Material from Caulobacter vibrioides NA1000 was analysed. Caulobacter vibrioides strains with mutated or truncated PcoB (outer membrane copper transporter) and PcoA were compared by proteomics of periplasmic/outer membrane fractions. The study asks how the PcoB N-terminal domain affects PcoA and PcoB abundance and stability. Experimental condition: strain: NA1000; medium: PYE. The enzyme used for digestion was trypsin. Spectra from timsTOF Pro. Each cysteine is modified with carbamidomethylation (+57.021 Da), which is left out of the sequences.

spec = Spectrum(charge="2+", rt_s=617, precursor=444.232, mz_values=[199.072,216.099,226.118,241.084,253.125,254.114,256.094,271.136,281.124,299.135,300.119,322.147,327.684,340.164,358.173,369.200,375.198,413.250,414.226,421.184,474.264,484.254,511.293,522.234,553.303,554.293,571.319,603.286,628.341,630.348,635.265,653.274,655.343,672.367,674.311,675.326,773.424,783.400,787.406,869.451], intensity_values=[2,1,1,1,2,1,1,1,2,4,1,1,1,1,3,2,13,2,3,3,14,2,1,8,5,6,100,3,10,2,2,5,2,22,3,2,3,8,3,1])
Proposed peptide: NTTPVAER (prob. 99%)
Modified residues: none | Intensity explained: 71% | Bond coverage: 5 of 7 | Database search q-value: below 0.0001 | Taxon: Caulobacter vibrioides | Residues whose order the peaks leave open: A6-R8
Peak identities: 571.32 y5; 672.37 y6; 474.26 y4; 375.20 y3; 554.29 y5-NH3; 553.30 y5-H2O; 299.14 b3-H2O; 773.42 y7; 358.17 y3-NH3; 655.34 y6-NH3; 199.07 b2-NH3; 216.10 b2; 300.12 b3-NH3; 327.68 y6-H2O 2+